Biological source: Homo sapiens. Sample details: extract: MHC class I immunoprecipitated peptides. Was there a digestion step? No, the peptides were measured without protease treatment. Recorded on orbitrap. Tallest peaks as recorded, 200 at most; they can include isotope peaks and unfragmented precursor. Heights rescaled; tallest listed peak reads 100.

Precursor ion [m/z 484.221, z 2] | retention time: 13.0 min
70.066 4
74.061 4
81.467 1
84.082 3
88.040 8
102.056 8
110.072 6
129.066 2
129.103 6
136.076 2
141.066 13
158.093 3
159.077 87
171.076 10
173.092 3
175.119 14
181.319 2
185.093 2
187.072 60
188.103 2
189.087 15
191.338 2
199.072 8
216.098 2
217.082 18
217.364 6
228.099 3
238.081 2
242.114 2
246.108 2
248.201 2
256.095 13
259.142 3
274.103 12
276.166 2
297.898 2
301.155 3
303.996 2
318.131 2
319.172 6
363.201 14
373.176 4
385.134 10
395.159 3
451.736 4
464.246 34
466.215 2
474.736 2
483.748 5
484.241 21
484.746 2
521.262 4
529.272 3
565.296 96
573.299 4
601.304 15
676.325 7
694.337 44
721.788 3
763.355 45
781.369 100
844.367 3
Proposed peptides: {"DASETTSTR": 0.99}
Modified residues: none | Elemental formula: C36H62N12O19 | Calculated mass: 966.4254 Da | Explained intensity: 80% | Bonds covered: 7 of 8 | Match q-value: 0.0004 | Protein match: E3 ubiquitin/ISG15 ligase TRIM25 (TRIM25, Q14258) | Observed mass: 966.427 Da
Ions assigned: y1+ 175.119; y2+ 276.166; y3+ 363.201; y4+ 464.246; y5+ 565.296; y6+ 694.337; y7+ 781.369; b2+ 187.072; b3+ 274.103; y1-NH3+ 158.093; y2-NH3+ 259.142; y6-H2O+ 676.325; y7-H2O+ 763.355; b3-H2O+ 256.095; b4-H2O+ 385.134; a1+ 88.040; a2+ 159.077; a3+ 246.108; internal TS-H2O 171.076; internal TS 189.087; internal SE-H2O 199.072; internal SE 217.082; internal SET 318.131; T immonium 74.061; E immonium 102.056